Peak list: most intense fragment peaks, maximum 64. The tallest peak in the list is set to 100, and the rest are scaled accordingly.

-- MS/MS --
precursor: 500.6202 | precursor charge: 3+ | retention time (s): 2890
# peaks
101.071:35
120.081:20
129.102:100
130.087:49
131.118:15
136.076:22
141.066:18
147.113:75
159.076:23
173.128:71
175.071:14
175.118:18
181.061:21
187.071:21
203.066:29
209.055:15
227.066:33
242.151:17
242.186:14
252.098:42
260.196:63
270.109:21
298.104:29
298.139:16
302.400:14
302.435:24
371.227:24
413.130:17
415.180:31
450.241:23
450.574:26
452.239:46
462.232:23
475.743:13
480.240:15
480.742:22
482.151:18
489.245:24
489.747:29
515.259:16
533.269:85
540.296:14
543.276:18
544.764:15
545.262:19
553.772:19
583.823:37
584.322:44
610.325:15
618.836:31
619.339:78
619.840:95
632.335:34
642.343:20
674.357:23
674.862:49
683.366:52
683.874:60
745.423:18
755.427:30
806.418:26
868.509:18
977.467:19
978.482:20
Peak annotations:
* 175.118 = y(1)+
* 298.139 = b(2)-NH3+
* 462.232 = y(4)+
* 515.259 = y(5)-H2O+
* 533.269 = y(5)+
* 543.276 = b(4)+
* 632.335 = y(6)+
* 642.343 = b(5)+
* 745.423 = y(7)+
* 755.427 = b(6)+
* 868.509 = b(7)+
Peptide call: EK[+57.0215]EVVLLVATEGR - 0.70; else E[+57.0215]KEVVLLVATEGR - 0.10; else [+57.0215]-EKEVVLLVATEGR - 0.05; else none of these - 0.15
Neutral mass: 1498.839 Da

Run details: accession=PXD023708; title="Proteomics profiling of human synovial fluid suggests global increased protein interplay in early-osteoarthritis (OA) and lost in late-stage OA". Derived from Homo sapiens. Recorded for this sample: material: synovial fluid; clinical group: knee osteoarthritis. Protein digestion was performed with trypsin. Acquired on Q Exactive HF-X with HCD.